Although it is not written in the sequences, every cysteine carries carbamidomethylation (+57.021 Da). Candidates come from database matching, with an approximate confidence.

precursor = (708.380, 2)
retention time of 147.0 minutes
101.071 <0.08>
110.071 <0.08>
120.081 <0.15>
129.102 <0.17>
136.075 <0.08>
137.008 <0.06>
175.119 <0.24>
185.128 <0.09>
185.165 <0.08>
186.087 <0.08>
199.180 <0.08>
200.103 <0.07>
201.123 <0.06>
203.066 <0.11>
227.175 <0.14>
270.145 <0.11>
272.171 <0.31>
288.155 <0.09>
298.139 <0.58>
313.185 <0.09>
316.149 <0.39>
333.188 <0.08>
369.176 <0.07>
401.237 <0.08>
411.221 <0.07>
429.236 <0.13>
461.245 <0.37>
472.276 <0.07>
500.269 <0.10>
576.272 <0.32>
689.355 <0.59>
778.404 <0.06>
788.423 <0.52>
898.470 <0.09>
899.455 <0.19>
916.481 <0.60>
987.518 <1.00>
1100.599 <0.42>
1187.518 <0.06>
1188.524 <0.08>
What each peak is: {"333.188": "y2", "576.272": "y4", "689.355": "y5", "788.423": "y6", "313.185": "b4", "129.102": "y1-18", "298.139": "internal EVS-18", "316.149": "internal EVS"}
Putative peptide: AVAAEVSVLENWK
Match confidence: very likely
Modifications: none
Monoisotopic mass: 1414.7456 Da
Explained intensity: 34%

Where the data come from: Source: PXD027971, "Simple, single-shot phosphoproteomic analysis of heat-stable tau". Organisms in this study: Macaca mulatta and Rattus norvegicus. Conditions of this sample: material: dorsolateral prefrontal cortex; time: 19.5 years of age; age group: aged, low tau phosphorylation; extract: heat-stable fraction, total lysate (unenriched). Peptides were generated by digestion with trypsin. The instrument in this experiment was Q Exactive.